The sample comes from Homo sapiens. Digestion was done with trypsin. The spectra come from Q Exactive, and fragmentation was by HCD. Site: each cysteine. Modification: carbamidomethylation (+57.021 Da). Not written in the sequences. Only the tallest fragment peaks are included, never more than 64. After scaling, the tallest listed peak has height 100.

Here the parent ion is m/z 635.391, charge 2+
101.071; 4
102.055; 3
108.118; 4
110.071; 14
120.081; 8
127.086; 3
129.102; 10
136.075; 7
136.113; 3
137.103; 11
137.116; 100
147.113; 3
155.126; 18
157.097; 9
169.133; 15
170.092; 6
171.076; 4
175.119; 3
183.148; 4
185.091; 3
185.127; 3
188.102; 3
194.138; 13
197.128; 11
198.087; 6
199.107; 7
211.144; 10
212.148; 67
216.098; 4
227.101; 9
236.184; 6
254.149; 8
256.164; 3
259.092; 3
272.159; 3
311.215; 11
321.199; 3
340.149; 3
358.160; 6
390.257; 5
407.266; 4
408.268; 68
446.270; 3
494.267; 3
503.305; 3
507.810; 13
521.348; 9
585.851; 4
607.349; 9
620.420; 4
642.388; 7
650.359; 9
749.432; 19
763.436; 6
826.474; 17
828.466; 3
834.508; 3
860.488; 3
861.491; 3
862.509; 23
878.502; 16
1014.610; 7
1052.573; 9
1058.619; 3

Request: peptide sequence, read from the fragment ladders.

Since the precursor at m/z 635.391 has charge 2+, its neutral mass is 1268.767 Da.

Start at 19.018 (water plus a proton) and follow the y series from the C-terminus:
y1 155.126: +136.108 = K(+8.01)
y2 212.148: +57.022 = G
y3 311.215: +99.067 = V
y4 408.268: +97.053 = P
y5 521.348: +113.080 = L/I
y6 620.420: +99.072 = V
y8 878.502: +258.082 = tentatively E + E
y9 1014.610: +136.108 = K(+8.01)
MH+ - last y ion: 255.16 = a gap that could be R + V

b series, read from the N-terminus, beginning at a proton (1.007):
b? 157.097: +156.090 = a gap that could be R, or G + V
b? 256.164: +99.067 = V
b? 650.359: +394.195 = a stretch of undetermined residues
b? 749.432: +99.073 = V
b? 862.509: +113.077 = L/I
b? 1058.619: +196.110 = a gap that could be P + V
Gap between the last b ion and the whole peptide (MH+, less water): 193.15 = a stretch of undetermined residues

What the steps support is <gap 156.090>VK(+8)<gap 258.082>VLPVGK(+8); they leave the rest open. L stands for leucine or isoleucine, which have the same mass.

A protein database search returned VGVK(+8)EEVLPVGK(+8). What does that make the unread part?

VG weighs 156.090, for the gap of 156.090.
EE weighs 258.085, for the gap of 258.082.
The whole peptide comes to 1268.767 Da, against 1268.767 measured.

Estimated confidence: 99%
Ions assigned:
y1 155.126
y2 212.148
y3 311.215
y4 408.268
y5 521.348
y6 620.420
y8 878.502
y9 1014.610
y9^2+ 507.810
y11^2+ 585.851
b2 157.097
b3 256.164
b6 650.359
b7 749.432
b8 862.509
b10 1058.619
y1-18 137.116
y2-18 194.138
y4-18 390.257
y8-18 860.488
b5-18 503.305
a2 129.102
a8 834.508
internal-PV-28 169.133
internal-LP-28 183.148
internal-PV 197.128
internal-LP 211.144
internal-VK(+8) 236.184
internal-PVG 254.149
internal-EE 259.092
internal-EEV-18 340.149
internal-EEV 358.160
internal-VK(+8)EE 494.267
imm(E) 102.055
y8-18 M+1 861.491